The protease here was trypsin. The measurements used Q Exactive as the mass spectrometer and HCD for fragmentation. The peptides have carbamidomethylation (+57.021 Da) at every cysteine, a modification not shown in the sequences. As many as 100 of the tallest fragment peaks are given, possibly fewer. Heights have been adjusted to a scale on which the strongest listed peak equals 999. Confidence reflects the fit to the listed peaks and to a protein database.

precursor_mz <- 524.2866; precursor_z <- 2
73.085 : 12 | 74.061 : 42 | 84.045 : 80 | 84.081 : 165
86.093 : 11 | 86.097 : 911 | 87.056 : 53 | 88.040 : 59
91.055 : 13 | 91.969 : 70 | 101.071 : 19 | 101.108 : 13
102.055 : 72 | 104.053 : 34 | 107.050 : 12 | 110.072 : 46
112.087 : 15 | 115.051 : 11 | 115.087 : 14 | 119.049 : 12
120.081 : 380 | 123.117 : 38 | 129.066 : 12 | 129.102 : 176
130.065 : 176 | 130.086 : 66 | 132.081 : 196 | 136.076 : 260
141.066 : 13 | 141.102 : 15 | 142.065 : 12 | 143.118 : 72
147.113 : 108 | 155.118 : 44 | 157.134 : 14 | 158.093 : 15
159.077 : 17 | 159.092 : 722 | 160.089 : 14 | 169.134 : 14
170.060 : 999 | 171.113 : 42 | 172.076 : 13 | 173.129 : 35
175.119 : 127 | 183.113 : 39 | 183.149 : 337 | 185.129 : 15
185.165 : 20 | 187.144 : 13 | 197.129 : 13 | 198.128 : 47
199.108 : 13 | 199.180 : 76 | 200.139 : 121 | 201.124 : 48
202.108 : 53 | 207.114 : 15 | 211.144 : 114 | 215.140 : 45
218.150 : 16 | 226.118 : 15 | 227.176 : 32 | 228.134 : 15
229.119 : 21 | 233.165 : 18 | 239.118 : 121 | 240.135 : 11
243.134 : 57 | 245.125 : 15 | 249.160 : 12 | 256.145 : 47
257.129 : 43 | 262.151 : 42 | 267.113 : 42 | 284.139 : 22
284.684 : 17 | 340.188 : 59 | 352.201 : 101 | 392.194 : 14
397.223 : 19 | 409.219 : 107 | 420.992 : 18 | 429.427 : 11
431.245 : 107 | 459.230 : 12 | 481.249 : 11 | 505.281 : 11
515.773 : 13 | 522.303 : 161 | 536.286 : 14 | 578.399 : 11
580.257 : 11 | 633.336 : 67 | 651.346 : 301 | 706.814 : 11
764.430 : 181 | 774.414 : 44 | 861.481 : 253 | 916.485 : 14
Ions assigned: immonium L/I at 86.10; immonium W at 159.09; immonium F at 120.08; int PI-CO at 183.15; y5 at 651.35; y7 at 861.48; y6 at 764.43; y4 at 522.30; y1 at 175.12; int PI at 211.14; y3 at 409.22; y7 2+ at 431.25; immonium E-H2O at 84.05; immonium E at 102.06; y5-H2O at 633.34; int PIE at 340.19; int IE at 243.13; a2 at 256.15; int IE-CO at 215.14; y2 at 262.15; b2 at 284.14; b3 at 397.22; y2-NH3 at 245.13; immonium R-NH3 at 112.09; y1-NH3 at 158.09; y3-NH3 at 392.19; p-NH3 2+ at 515.77; y4-NH3 at 505.28
What it could be:
#1 WPIELFSR - weak
#2 WPIEIFSR - weak
I/L variants: identical fragment masses.